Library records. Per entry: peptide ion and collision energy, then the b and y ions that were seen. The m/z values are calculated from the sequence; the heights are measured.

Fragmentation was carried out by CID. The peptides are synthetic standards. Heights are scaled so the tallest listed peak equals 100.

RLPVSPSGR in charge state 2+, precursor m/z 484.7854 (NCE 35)
{699.378, 100} [y7]  {812.462, 56} [y8]  {553.346, 36} [b5]  {794.452, 27} [b8]  {466.314, 24} [b4]
{503.257, 16} [y5]  {270.192, 15} [b2]  {737.430, 15} [b7]  {350.193, 13} [y7^2]  {175.119, 9} [y1]
{416.225, 9} [y4]  {602.326, 5} [y6]  {406.735, 4} [y8^2]  {397.730, 1} [b8^2]  {232.140, 1} [y2]
{319.172, 1} [y3]  {325.703, 1} [b6^2]  {367.245, 1} [b3]  {301.666, 1} [y6^2]  {650.398, 1} [b6]
{277.176, 1} [b5^2]  {369.219, 1} [b7^2]  {252.132, 1} [y5^2]

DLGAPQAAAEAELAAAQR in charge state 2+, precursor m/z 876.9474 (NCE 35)
{698.863, 100} [y14^2]  {1396.718, 23} [y14]  {1029.532, 20} [y10]  {445.252, 19} [y4]  {1100.569, 15} [y11]
{958.495, 14} [y9]  {516.289, 13} [y5]  {829.453, 13} [y8]  {1308.643, 12} [b14]  {758.416, 11} [y7]
{724.362, 10} [b8]  {629.373, 9} [y6]  {374.215, 9} [y3]  {1171.607, 8} [y12]  {1379.680, 8} [b15]
{795.400, 7} [b9]  {762.892, 7} [y16^2]  {1237.606, 7} [b13]  {653.325, 6} [b7]  {924.442, 6} [b10]
{1124.522, 6} [b12]  {995.479, 5} [b11]  {734.381, 5} [y15^2]  {357.177, 4} [b4]  {286.140, 3} [b3]
{1450.717, 3} [b16]  {303.178, 2} [y2]  {1578.776, 2} [b17]  {582.288, 2} [b6]  {819.434, 1} [y17^2]
{1299.665, 1} [y13]  {650.336, 1} [y13^2]  {1524.776, 1} [y16]  {1467.755, 1} [y15]  {586.307, 1} [y12^2]
{454.230, 1} [b5]  {515.270, 1} [y10^2]

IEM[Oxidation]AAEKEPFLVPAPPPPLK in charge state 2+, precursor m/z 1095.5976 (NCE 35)
{1272.771, 100} [y12]  {816.498, 47} [y8]  {1401.814, 43} [y13]  {648.408, 40} [y6]  {918.424, 33} [b8]
{1374.697, 26} [b12]  {1542.787, 22} [b14]  {915.566, 20} [y9]  {1529.909, 19} [y14]  {974.534, 14} [y18^2]
{454.302, 9} [y4]  {1658.952, 9} [y15]  {661.286, 9} [b6]  {1275.629, 8} [b11]  {551.355, 8} [y5]
{1015.477, 5} [b9]  {1175.719, 5} [y11]  {1028.650, 5} [y10]  {789.381, 5} [b7]  {1022.545, 4} [b19^2]
{1639.840, 3} [b15]  {1162.545, 3} [b10]  {820.424, 3} [b15^2]  {765.458, 3} [y14^2]  {829.979, 3} [y15^2]
{532.244, 3} [b5]  {719.445, 2} [y7]  {917.476, 2} [b17^2]  {966.003, 2} [b18^2]  {865.498, 2} [y16^2]
{1729.989, 2} [y16]  {1471.750, 2} [b13]  {390.169, 1} [b3]  {357.250, 1} [y3]  {461.206, 1} [b4]
{1833.946, 1} [b17]  {701.411, 1} [y13^2]  {771.897, 1} [b14^2]  {588.363, 1} [y11^2]  {1736.893, 1} [b16]
{736.379, 1} [b13^2]  {1930.998, 1} [b18]  {1801.026, 1} [y17]  {638.318, 1} [b11^2]  {1948.061, 1} [y18]

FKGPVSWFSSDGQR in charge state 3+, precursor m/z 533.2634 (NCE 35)
{649.290, 100} [y6]  {475.226, 88} [y4]  {475.250, 88} [b8^2]  {562.258, 62} [y5]  {562.282, 62} [b10^2]
{518.766, 40} [b9^2]  {796.358, 31} [y7]  {802.425, 30} [b7]  {398.683, 28} [y7^2]  {491.723, 20} [y8^2]
{401.716, 20} [b7^2]  {616.345, 17} [b6]  {661.810, 16} [y12^2]  {325.149, 16} [y6^2]  {276.171, 16} [b2]
{949.493, 14} [b8]  {619.796, 14} [b11^2]  {281.633, 13} [y5^2]  {360.199, 12} [y3]  {175.119, 9} [y1]
{633.299, 8} [y11^2]  {648.306, 6} [b12^2]  {712.336, 6} [b13^2]  {430.245, 6} [b4]  {303.178, 5} [y2]
{238.117, 4} [y4^2]  {1036.525, 4} [b9]  {333.192, 4} [b3]  {725.857, 3} [y13^2]  {982.438, 2} [y8]
{1123.557, 2} [b10]  {584.773, 1} [y10^2]  {265.160, 1} [b5^2]  {167.100, 1} [b3^2]  {535.239, 1} [y9^2]
{1069.470, 1} [y9]  {1238.584, 1} [b11]

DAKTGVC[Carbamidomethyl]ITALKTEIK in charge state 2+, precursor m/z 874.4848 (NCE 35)
{816.971, 100} [y15^2]  {1176.666, 69} [y10]  {781.453, 42} [y14^2]  {1332.755, 41} [y12]  {1433.803, 36} [y13]
{903.551, 31} [y8]  {717.405, 26} [y13^2]  {801.432, 24} [b15^2]  {1016.635, 21} [y9]  {1130.587, 19} [b11]
{802.503, 18} [y7]  {1258.682, 17} [b12]  {1488.773, 17} [b14]  {572.304, 17} [b6]  {845.419, 16} [b8]
{618.382, 16} [y5]  {490.287, 15} [y4]  {731.466, 15} [y6]  {1275.734, 14} [y11]  {744.890, 13} [b14^2]
{1017.503, 12} [b10]  {732.334, 9} [b7]  {416.214, 8} [b4]  {946.466, 8} [b9]  {260.197, 7} [y2]
{473.235, 4} [b5]  {473.737, 4} [b9^2]  {666.881, 4} [y12^2]  {638.371, 4} [y11^2]  {1359.730, 4} [b13]
{315.166, 4} [b3]  {1601.857, 4} [b15]  {588.836, 4} [y10^2]  {680.369, 3} [b13^2]  {389.239, 2} [y3]
{423.213, 2} [b8^2]  {508.821, 1} [y9^2]  {452.279, 1} [y8^2]  {509.255, 1} [b10^2]  {1561.898, 1} [y14]

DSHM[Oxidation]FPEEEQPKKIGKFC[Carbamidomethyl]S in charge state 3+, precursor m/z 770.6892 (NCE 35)
{838.919, 100} [y14^2]  {839.444, 100} [y7]  {912.453, 95} [y15^2]  {985.971, 67} [y16^2]  {736.312, 54} [b12^2]
{661.350, 31} [y11^2]  {711.349, 25} [y6]  {634.229, 20} [b5]  {532.800, 18} [y9^2]  {487.161, 15} [b4]
{1064.592, 13} [y9]  {598.265, 13} [y5]  {725.872, 13} [y12^2]  {860.324, 12} [b7]  {340.125, 12} [b3]
{989.367, 9} [b8]  {731.282, 9} [b6]  {949.459, 8} [b16^2]  {596.829, 8} [y10^2]  {672.264, 5} [b11^2]
{967.539, 5} [y8]  {1118.410, 5} [b9]  {541.244, 5} [y4]  {800.359, 4} [b13^2]  {413.149, 4} [y3]
{1054.501, 4} [y17^2]  {856.901, 4} [b14^2]  {885.412, 4} [b15^2]  {559.708, 4} [b9^2]  {1246.468, 3} [b10]
{790.393, 3} [y13^2]  {266.081, 2} [y2]  {484.273, 2} [y8^2]  {495.187, 2} [b8^2]  {1192.651, 1} [y10]
{356.178, 1} [y6^2]  {244.084, 1} [b4^2]  {420.226, 1} [y7^2]  {366.145, 1} [b6^2]  {1321.693, 1} [y11]
{271.126, 1} [y4^2]  {1676.831, 1} [y14]  {1450.736, 1} [y12]  {1579.778, 1} [y13]  {1471.616, 1} [b12]

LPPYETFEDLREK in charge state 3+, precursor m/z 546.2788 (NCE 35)
{713.846, 100} [y11^2]  {762.372, 25} [y12^2]  {211.144, 12} [b2]  {519.267, 2} [y8^2]  {583.788, 2} [y9^2]
{745.862, 1} [b12^2]  {660.367, 1} [y5]  {789.410, 1} [y6]  {600.303, 1} [b5]  {432.257, 1} [y3]
{701.350, 1} [b6]  {1092.488, 1} [b9]  {545.341, 1} [y4]  {1037.526, 1} [y8]  {308.197, 1} [b3]
{977.461, 1} [b8]  {471.260, 1} [b4]  {848.419, 1} [b7]  {276.155, 1} [y2]  {936.479, 1} [y7]
{1166.569, 1} [y9]  {216.632, 1} [y3^2]  {468.743, 1} [y7^2]  {1329.632, 1} [y10]

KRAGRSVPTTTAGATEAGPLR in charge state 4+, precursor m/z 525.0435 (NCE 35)
{513.314, 100} [y5]  {442.277, 91} [y4]  {485.939, 50} [b15^3]  {677.881, 40} [b14^2]  {642.357, 37} [y6]
{642.363, 37} [b13^2]  {385.256, 29} [y3]  {613.852, 25} [b12^2]  {452.257, 23} [b14^3]  {792.926, 17} [b16^2]
{569.363, 13} [b5]  {528.953, 13} [b16^3]  {728.405, 12} [b15^2]  {562.304, 8} [y17^3]  {578.333, 7} [b11^2]
{657.024, 7} [y20^3]  {409.570, 7} [b12^3]  {372.206, 7} [y7^2]  {743.405, 6} [y7]  {428.577, 6} [b13^3]
{656.395, 4} [b6]  {856.956, 4} [b18^2]  {175.119, 3} [y1]  {193.132, 3} [y3^2]  {436.235, 2} [y9^2]
{604.990, 2} [y19^3]  {288.203, 2} [y2]  {321.682, 2} [y6^2]  {623.325, 2} [y13^2]  {413.262, 2} [b4]
{603.990, 2} [b19^3]  {257.161, 2} [y5^2]  {378.235, 2} [b7^2]  {581.311, 1} [y18^3]  {407.725, 1} [y8^2]
{221.642, 1} [y4^2]  {671.852, 1} [y14^2]  {721.386, 1} [y15^2]  {871.463, 1} [y9]  {527.809, 1} [b10^2]
{328.701, 1} [b6^2]  {356.240, 1} [b3]  {755.464, 1} [b7]  {814.442, 1} [y8]  {285.185, 1} [b5^2]
{285.203, 1} [b2]  {828.445, 1} [b17^2]  {352.209, 1} [b10^3]  {852.516, 1} [b8]  {207.135, 1} [b4^2]
{252.493, 1} [b7^3]  {318.526, 1} [b9^3]  {942.500, 1} [y10]  {953.564, 1} [b9]  {906.982, 1} [y19^2]
{219.470, 1} [b6^3]  {1043.548, 1} [y11]  {1245.643, 1} [y13]  {905.482, 1} [b19^2]  {1144.596, 1} [y12]
{1155.659, 1} [b11]  {1283.718, 1} [b13]

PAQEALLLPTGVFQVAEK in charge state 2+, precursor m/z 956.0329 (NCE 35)
{1075.578, 100} [y10]  {836.488, 53} [b8]  {723.404, 30} [b7]  {1188.662, 28} [y11]  {1301.746, 12} [y12]
{610.320, 10} [b6]  {1190.678, 7} [b12]  {497.235, 5} [b5]  {1414.830, 4} [y13]  {426.198, 3} [b4]
{820.456, 3} [y7]  {1564.873, 2} [b15]  {721.388, 2} [y6]  {297.156, 2} [b3]  {877.478, 2} [y8]
{347.193, 2} [y3]  {1485.868, 1} [y14]  {538.293, 1} [y10^2]  {978.525, 1} [y9]  {651.377, 1} [y12^2]
{446.261, 1} [y4]  {1465.805, 1} [b14]  {933.540, 1} [b9]  {1034.588, 1} [b10]  {574.320, 1} [y5]
{1764.953, 1} [b17]  {1337.746, 1} [b13]  {1635.911, 1} [b16]  {871.988, 1} [y16^2]  {1091.609, 1} [b11]
{1614.910, 1} [y15]  {907.507, 1} [y17^2]  {276.155, 1} [y2]  {489.766, 1} [y9^2]  {743.437, 1} [y14^2]

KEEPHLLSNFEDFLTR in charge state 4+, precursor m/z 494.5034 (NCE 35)
{442.223, 100} [b11^3]  {598.309, 92} [b10^2]  {720.344, 79} [b12^2]  {651.346, 65} [y5]  {524.775, 62} [b9^2]
{530.275, 46} [y13^3]  {389.251, 45} [y3]  {662.830, 41} [b11^2]  {480.565, 32} [b12^3]  {276.167, 29} [y2]
{536.319, 21} [y4]  {390.698, 19} [y6^2]  {793.878, 19} [b13^2]  {326.177, 16} [y5^2]  {399.208, 12} [b10^3]
{268.663, 12} [y4^2]  {780.389, 8} [y6]  {794.910, 5} [y13^2]  {245.466, 4} [b6^3]  {464.232, 3} [y7^2]
{387.187, 2} [b3]  {175.119, 2} [y1]  {467.753, 2} [b8^2]  {424.237, 1} [b7^2]  {195.129, 1} [y3^2]
{850.420, 1} [b14^2]  {847.467, 1} [b7]  {621.299, 1} [b5]  {621.312, 1} [y10^2]  {258.145, 1} [b2]
{521.254, 1} [y8^2]  {616.304, 1} [y15^3]  {311.153, 1} [b5^2]  {367.695, 1} [b6^2]  {734.383, 1} [b6]
{484.240, 1} [b4]  {573.290, 1} [y14^3]  {746.383, 1} [y12^2]  {350.186, 1} [b9^3]  {1048.542, 1} [b9]
{312.171, 1} [b8^3]  {564.770, 1} [y9^2]  {934.499, 1} [b8]  {283.161, 1} [b7^3]  {927.457, 1} [y7]

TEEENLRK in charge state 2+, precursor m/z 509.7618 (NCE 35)
{788.426, 100} [y6]  {716.310, 60} [b6]  {394.717, 60} [y6^2]  {659.383, 45} [y5]  {231.098, 43} [b2]
{530.341, 38} [y4]  {459.238, 31} [y7^2]  {872.411, 25} [b7]  {489.183, 18} [b4]  {360.140, 16} [b3]
{416.298, 12} [y3]  {603.226, 11} [b5]  {436.709, 10} [b7^2]  {303.214, 9} [y2]  {330.195, 6} [y5^2]
{917.469, 3} [y7]  {147.113, 2} [y1]